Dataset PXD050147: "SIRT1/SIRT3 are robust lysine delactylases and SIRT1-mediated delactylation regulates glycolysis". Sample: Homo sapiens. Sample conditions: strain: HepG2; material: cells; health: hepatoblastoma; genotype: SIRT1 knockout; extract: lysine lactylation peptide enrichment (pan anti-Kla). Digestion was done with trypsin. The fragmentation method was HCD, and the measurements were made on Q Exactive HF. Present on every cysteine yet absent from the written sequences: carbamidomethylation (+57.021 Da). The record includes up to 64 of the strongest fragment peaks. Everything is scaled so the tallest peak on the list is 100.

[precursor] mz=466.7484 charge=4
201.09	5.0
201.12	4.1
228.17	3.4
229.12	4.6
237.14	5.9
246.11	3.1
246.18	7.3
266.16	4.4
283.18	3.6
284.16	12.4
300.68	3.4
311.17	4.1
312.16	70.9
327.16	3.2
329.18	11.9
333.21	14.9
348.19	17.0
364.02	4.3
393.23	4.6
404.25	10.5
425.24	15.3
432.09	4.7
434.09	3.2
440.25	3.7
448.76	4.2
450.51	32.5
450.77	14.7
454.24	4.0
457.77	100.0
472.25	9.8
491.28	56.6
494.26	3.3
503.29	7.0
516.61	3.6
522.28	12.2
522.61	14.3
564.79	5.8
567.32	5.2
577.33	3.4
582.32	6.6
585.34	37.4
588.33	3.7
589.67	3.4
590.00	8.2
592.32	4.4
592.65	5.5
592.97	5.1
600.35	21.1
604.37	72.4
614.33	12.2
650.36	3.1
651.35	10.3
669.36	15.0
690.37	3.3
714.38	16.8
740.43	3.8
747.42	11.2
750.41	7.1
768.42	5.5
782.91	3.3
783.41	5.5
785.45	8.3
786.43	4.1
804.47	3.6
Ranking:
1. AEVHK(lac)VSRPENEQLR	toss-up, 40%
Measured neutral mass: 1862.964 Da
Assigned peaks:
714.38,y11++
522.61,y12+++ iso1
522.28,y12+++
614.33,y10++
564.79,y9++
783.41,y12++ iso1
201.09,b2
782.91,y12++